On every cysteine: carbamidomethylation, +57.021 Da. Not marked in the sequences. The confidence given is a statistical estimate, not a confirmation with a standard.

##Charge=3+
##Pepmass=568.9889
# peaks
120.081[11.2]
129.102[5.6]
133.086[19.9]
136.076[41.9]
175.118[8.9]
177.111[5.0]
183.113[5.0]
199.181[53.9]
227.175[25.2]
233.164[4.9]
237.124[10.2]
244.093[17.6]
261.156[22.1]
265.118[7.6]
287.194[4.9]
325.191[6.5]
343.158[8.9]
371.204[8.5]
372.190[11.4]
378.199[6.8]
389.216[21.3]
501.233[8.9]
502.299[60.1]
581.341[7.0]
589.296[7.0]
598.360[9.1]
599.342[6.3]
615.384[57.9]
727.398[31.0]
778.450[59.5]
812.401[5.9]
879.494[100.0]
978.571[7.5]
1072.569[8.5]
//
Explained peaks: y1-H2O (129.10); imm. Y (136.08); a2 (199.18); b2 (227.18); internal-TY-CO (237.12); internal-NE (244.09); y2 (261.16); internal-TY (265.12); y3-H2O (371.20); y3-NH3 (372.19); y3 (389.22); y4 (502.30); b6 (598.36); y5 (615.38); b7 (727.40); y6 (778.45); y7 (879.49); y8 (978.57); b10-H2O (1072.57)
First choice: LLSGINEVTYLLQNK
Estimated probability: 0.99
Matched intensity: 83% | Cleavages seen: 9 of 14 | Taxon: Trichoplusia ni

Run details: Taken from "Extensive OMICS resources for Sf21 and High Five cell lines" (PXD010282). Species listed for the study: Spodoptera frugiperda and Trichoplusia ni. Recorded for this sample: strain: High Five; material: cells; extract: tryptic peptides, high pH reversed-phase prefractionated; method: MaxQuant Andromeda peak list, HCD FTMS. Digestion: trypsin. Fragment m/z values are singly charged equivalents where a charge could be assigned, and as recorded otherwise.